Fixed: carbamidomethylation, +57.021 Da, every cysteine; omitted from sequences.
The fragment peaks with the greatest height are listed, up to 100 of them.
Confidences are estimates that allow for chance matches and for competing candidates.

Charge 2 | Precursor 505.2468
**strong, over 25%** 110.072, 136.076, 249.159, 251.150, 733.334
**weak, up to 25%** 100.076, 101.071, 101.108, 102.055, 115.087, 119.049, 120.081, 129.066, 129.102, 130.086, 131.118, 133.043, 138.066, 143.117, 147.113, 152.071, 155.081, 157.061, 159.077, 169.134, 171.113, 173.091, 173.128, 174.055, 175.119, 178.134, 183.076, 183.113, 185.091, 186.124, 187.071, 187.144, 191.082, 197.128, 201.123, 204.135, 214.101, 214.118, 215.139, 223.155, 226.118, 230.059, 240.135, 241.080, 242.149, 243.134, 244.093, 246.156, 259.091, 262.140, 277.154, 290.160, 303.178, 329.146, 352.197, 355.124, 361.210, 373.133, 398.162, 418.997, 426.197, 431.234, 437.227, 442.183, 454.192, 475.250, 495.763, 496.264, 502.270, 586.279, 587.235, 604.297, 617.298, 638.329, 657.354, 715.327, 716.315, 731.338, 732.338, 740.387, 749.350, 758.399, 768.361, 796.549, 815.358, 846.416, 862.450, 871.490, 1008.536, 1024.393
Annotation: 136.076 Imm-Y, 249.159 a2+, 733.334 y6+, 129.102 y1-H2O+, 147.113 y1+, 130.086 y1-NH3+, 262.140 y2+, 846.416 y7+, 215.139 internal IE-CO, 475.250 y4+, 373.133 internal EEN, 715.327 y6-H2O+, 277.154 b2+, 355.124 internal EEN-H2O, 604.297 y5+, 102.055 Imm-E, 241.080 internal EE-H2O, 186.124 internal NV-CO, 259.091 internal EE, 244.093 internal EN, 586.279 y5-H2O+, 716.315 y6-NH3+, 361.210 y3+, 243.134 internal IE, 214.118 internal NV, 329.146 internal NVD, 101.108 Imm-K
Suggested sequence: YIEENVDK, probability 0.99
Elemental formula: C44H68N10O17
Precursor error: +2.6 ppm
Bonds covered: 7 of 7
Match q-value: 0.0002
Protein: Reticulocalbin 3, EF-hand calcium binding domain (rcn3, Q6IQR6)
Position in protein: 102-109
Taxon: Danio rerio
Residues whose order the peaks leave open: none

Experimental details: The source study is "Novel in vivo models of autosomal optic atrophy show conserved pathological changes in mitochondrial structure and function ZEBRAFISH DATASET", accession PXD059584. The biological material was derived from Danio rerio. Sample details: material: larval heads. Proteins were cut into peptides with trypsin. Which instrument? Q Exactive. The peak lists were processed by MaxQuant, which moves fragments of known charge to their 1+ m/z.